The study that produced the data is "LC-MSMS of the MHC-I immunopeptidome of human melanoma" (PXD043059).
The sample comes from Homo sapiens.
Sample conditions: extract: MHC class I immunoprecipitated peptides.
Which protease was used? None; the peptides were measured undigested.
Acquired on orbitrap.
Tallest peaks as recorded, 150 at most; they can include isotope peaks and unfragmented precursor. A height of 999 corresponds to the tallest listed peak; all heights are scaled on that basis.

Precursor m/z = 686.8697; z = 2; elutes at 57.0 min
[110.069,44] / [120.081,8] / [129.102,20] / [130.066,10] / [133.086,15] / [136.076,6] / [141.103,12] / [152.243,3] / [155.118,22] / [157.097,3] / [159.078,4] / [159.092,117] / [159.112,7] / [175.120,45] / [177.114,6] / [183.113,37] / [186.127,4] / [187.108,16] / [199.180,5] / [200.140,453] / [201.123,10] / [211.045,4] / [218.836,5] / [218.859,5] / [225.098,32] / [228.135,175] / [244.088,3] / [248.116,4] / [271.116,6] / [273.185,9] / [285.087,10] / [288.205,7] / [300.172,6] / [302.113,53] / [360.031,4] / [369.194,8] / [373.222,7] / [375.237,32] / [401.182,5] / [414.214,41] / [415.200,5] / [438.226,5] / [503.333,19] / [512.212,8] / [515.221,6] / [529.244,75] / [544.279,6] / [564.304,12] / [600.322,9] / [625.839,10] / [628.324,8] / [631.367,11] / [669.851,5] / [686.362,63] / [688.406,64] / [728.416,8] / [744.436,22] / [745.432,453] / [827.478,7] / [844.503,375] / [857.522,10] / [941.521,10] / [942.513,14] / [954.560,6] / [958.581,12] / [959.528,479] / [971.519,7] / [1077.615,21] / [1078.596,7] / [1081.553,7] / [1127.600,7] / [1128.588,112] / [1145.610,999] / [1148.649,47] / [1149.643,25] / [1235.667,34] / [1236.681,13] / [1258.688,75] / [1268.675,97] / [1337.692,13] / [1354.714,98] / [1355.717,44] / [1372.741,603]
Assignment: NIWDVGGQKSLR
Certainty: 99%
Modified residues: none
Precursor error: -0.8 ppm
Share of listed intensity explained: 83%
Bonds covered: 9 of 11
Taxon: Homo sapiens
Precursor neutral mass: 1371.725 Da
Order not fixed by the main ion series: G6-Q8
Peak assignments:
y10: 1145.610
precursor: 1372.741
y9: 959.528
a2: 200.140
y7: 745.432
y8: 844.503
b2: 228.135
Imm-W: 159.092
y10-NH3: 1128.588
b4: 529.244
y11: 1258.688
WD internal: 302.113
y1: 175.120
b3: 414.214
SL-H2O internal: 183.113
y3: 375.237
VG-CO internal: 129.102
y4: 503.333
y9-NH3: 942.513
y10-H2O++: 564.304
SL internal: 201.123
y9-H2O: 941.521
y7-NH3: 728.416
b4-NH3: 512.212
y10-H2O: 1127.600
y8-NH3: 827.478
y2: 288.205
y7++: 373.222
IW internal: 300.172
WDV internal: 401.182
IWD internal: 415.200
VG internal: 157.097